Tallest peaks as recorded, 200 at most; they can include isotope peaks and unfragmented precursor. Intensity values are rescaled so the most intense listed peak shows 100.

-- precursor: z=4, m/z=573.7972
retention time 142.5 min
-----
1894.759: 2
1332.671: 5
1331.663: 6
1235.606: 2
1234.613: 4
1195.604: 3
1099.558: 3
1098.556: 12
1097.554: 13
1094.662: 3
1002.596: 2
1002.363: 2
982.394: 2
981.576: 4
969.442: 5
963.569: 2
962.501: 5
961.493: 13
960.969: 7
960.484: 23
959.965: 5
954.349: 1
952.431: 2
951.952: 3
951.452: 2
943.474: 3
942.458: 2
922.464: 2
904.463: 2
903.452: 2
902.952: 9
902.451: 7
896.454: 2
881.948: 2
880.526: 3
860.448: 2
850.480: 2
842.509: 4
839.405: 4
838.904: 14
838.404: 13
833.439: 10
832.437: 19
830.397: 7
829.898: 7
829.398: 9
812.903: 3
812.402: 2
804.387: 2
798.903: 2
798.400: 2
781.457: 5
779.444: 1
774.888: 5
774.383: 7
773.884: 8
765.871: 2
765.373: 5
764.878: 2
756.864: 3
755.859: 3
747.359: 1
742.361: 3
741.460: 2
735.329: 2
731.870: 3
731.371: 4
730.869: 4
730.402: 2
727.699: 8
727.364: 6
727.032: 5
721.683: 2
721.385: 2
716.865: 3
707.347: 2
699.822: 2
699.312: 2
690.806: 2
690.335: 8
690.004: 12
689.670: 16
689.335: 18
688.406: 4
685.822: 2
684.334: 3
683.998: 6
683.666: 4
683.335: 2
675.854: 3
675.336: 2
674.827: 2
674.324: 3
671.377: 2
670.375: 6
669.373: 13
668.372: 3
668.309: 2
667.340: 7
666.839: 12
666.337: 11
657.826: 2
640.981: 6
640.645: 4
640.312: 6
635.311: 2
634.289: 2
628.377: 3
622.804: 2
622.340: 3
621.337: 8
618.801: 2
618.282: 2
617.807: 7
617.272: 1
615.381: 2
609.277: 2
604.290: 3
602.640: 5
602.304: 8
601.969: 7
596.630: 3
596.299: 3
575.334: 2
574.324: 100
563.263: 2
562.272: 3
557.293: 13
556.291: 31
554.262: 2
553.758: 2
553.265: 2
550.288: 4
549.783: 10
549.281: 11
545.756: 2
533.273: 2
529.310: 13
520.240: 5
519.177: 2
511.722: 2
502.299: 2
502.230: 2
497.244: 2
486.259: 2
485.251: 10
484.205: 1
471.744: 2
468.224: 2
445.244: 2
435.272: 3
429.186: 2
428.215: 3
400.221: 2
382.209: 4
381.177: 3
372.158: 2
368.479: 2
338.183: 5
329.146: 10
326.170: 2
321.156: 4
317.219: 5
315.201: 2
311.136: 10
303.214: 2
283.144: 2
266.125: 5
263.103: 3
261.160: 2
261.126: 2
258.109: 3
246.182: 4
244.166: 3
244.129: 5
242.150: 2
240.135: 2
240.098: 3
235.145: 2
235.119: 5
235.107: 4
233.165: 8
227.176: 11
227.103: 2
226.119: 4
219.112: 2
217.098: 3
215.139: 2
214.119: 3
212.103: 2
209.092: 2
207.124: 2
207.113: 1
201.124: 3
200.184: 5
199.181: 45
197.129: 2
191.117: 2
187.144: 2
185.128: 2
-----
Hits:
#1 LLFDKENTPHHQYIAFYR [0.99]
PTMs: none; Molecular formula: C108H154N28O28; Error: +4.8 ppm; Share of listed intensity explained: 56%; Bond coverage: 16 of 17; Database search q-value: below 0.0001; From protein: magnesium chelatase (CT1955, H2VFJ5); Location: 570-587; Species: Chlorobaculum tepidum; Precursor neutral mass: 2291.160 Da; Residues the ladder does not order: Y17-R18
Peak labels: 185.128 [internal-IA], 191.117 [internal-AF-CO], 199.181 [a2+], 200.184 [a2+ iso1], 207.124 [internal-PH-CO], 219.112 [internal-AF], 227.176 [b2+], 233.165 [internal-LF-CO], 235.107 [internal-FD-CO], 235.119 [internal-PH], 244.129 [internal-DK], 261.160 [internal-LF], 263.103 [internal-FD], 266.125 [internal-HQ], 321.156 [y2-NH3+], 338.183 [y2+], 429.186 [internal-HQY], 468.224 [y3-NH3+], 485.251 [y3+], 486.259 [y3+ iso1], 520.240 [internal-FDKE], 549.281 [y8++], 549.783 [y8++ iso1], 550.288 [y8++ iso2], 556.291 [y4+], 557.293 [y4+ iso1], 601.969 [y14+++], 602.304 [y14+++ iso1], 602.640 [y14+++ iso2], 617.807 [y9++], 640.312 [y15+++], 640.645 [y15+++ iso1], 640.981 [y15+++ iso2], 666.337 [y10++], 666.839 [b11++], 667.340 [b11++ iso1], 669.373 [y5+], 670.375 [y5+ iso1], 671.377 [y5+ iso2], 689.335 [y16+++], 689.670 [y16+++ iso1], 690.004 [y16+++ iso2], 690.335 [y16+++ iso3], 716.865 [y11++], 727.032 [y17+++], 727.364 [y17+++ iso1], 727.699 [y17+++ iso2], 730.869 [b12++], 731.371 [b12++ iso1], 731.870 [b12++ iso2], 764.878 [y12-H2O++], 765.373 [y12-NH3++], 765.871 [y12-NH3++ iso1], 773.884 [y12++], 774.383 [y12++ iso1], 774.888 [y12++ iso2], 812.402 [b13++], 812.903 [b13++ iso1], 829.398 [y13-H2O++], 829.898 [y13-H2O++ iso1], 830.397 [y13-H2O++ iso2], 832.437 [y6+], 833.439 [y6+ iso1], 838.404 [y13++], 838.904 [y13++ iso1], 839.405 [y13++ iso2], 860.448 [b7+], 902.451 [y14++], 902.952 [y14++ iso1], 903.452 [y14++ iso2], 951.452 [y15-NH3++], 951.952 [y15-NH3++ iso1], 959.965 [y15++], 1097.554 [y8+], 1098.556 [y8+ iso1], 1099.558 [y8+ iso2], 1195.604 [b10+], 1234.613 [y9+], 1235.606 [y9+ iso1], 1331.663 [y10+], 1332.671 [y10+ iso1]

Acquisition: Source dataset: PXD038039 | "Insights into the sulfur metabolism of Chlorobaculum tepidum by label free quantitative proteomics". The analysed material came from Chlorobaculum tepidum TLS. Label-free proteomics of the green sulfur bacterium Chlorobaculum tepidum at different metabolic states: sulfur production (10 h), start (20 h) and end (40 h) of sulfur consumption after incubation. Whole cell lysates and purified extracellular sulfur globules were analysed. Recorded for this sample: material: whole cell lysate; time: 20 hours post incubation. Proteins were digested with trypsin. Fragmented by HCD.